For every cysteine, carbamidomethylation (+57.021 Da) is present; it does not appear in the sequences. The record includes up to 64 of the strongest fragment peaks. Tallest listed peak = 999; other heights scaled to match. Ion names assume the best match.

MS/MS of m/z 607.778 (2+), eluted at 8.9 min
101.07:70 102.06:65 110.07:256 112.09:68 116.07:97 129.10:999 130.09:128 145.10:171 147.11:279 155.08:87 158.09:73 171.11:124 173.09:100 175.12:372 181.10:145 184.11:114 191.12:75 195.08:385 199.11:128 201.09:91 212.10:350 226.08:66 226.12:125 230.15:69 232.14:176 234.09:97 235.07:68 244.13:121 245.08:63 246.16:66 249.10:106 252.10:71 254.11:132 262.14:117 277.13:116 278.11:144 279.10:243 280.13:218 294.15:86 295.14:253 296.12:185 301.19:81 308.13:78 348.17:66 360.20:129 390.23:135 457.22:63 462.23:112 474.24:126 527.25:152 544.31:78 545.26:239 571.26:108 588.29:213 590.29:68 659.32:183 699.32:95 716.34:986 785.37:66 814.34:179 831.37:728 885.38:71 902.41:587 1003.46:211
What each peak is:
ion	m/z
y7	716.34
y8	831.37
y9	902.41
b2-NH3	195.08
y1	175.12
b2	212.10
b3-H2O	295.14
y5	588.29
y10	1003.46
b3-NH3	296.12
y6	659.32
y8-NH3	814.34
y2	232.14
TA-CO internal	145.10
PT-H2O internal	181.10
y3	360.20
PT internal	199.11
y4	474.24
PT-CO internal	171.11
a2	184.11
y5-NH3	571.26
TA internal	173.09
y7-NH3	699.32
TA-H2O internal	155.08
y1-NH3	158.09
y9-NH3	885.38
immonium Q	101.07
immonium R-NH3	112.09
y4-NH3	457.22
Candidate sequences:
1) NPTAN(+0.98)GANNQGR - 99%
Modified residues: deamidation on N5
Molecular formula: C46H75N19O20
Calculated mass: 1213.5436 Da
Explained intensity: 57%
Bonds covered: 10 of 11
Precursor neutral mass: 1213.541 Da
Order not shown by the fragments: N1-P2

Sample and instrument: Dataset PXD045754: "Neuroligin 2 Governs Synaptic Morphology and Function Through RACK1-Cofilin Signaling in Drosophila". This sample is of Drosophila melanogaster origin. The sample: extract: affinity pull-down. The protease used was trypsin. Fragmentation was carried out by HCD, with Q Exactive as the instrument.